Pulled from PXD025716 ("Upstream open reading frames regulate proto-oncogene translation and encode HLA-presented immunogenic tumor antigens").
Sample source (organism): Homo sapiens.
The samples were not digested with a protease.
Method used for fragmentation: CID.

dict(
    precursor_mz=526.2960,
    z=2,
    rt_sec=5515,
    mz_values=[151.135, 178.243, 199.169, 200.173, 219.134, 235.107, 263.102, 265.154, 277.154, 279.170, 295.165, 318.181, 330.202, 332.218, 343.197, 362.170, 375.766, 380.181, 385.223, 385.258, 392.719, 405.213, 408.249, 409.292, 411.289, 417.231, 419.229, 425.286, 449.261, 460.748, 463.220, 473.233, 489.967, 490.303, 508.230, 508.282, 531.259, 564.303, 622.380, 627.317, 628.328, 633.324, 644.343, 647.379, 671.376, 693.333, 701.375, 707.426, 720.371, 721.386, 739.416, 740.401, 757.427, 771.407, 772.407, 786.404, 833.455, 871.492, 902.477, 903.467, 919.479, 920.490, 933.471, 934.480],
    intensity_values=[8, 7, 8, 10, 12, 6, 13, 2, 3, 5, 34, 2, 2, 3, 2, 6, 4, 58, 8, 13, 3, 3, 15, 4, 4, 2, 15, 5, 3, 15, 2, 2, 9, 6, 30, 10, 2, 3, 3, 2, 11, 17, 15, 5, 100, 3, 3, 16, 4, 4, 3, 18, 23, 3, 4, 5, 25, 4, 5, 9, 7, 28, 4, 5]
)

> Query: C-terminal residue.
Leucine or isoleucine (L/I)

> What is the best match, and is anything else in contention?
{"ALMNTLLYL": 0.99}

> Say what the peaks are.
295.165: y2, 920.490: b8, 757.427: b7, 740.401: b7-17, 644.343: b6, 408.249: y3, 903.467: b8-17, 902.477: b8-18, 622.380: y5, 739.416: b7-18, 277.154: y2-18, 531.259: b5, 627.317: b6-17
Probably co-isolated: FLPEALDFV (2+, m/z 525.78): 265.154: y2, 380.181: y3, 564.303: y5, 671.376: b6, 786.404: b7, 933.471: b8